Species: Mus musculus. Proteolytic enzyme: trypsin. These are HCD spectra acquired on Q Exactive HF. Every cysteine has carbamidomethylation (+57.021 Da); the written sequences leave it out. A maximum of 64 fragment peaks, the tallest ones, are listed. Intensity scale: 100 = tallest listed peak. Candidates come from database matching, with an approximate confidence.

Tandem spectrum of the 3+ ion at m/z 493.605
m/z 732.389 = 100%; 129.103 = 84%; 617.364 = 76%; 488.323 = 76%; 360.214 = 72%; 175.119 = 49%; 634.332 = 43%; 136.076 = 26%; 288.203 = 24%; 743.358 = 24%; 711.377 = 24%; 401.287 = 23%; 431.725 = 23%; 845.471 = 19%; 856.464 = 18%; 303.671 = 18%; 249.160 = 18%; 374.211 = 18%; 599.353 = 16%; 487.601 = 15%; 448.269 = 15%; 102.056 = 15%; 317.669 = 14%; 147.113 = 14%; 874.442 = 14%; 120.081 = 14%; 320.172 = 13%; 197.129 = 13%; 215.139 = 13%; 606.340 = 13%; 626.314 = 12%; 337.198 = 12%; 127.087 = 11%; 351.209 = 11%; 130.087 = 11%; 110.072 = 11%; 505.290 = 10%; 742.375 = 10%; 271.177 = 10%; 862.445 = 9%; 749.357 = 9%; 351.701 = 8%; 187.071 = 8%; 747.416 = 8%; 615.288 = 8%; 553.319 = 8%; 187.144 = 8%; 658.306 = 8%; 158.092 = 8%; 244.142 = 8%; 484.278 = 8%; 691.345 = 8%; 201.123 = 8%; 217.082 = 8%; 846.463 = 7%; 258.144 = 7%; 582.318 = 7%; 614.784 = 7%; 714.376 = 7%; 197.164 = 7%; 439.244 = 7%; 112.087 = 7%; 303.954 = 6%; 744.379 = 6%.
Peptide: RYKGELDESLLR - very high
Modified residues: none
Chemical formula: C64H107N19O21
Theoretical neutral mass: 1477.7889 Da
Backbone bonds with an ion: 10 of 11
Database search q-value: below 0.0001
Stretches of unproven order: R1-Y2
Explained peaks:
102.056: immonium E
112.087: immonium R-NH3
136.076: immonium Y
158.092: y1-NH3
175.119: y1
187.071: internal GE
201.123: internal SL
217.082: internal ES
244.142: b4-H2O 2+
271.177: y2-NH3
288.203: y2
317.669: b5 2+
320.172: b2
374.211: b6 2+
401.287: y3
431.725: b7 2+
448.269: b3
487.601: p-H2O 3+
488.323: y4
505.290: b4
599.353: y5-H2O
606.340: a5
617.364: y5
634.332: b5
714.376: y6-H2O
732.389: y6
747.416: b6
845.471: y7
862.445: b7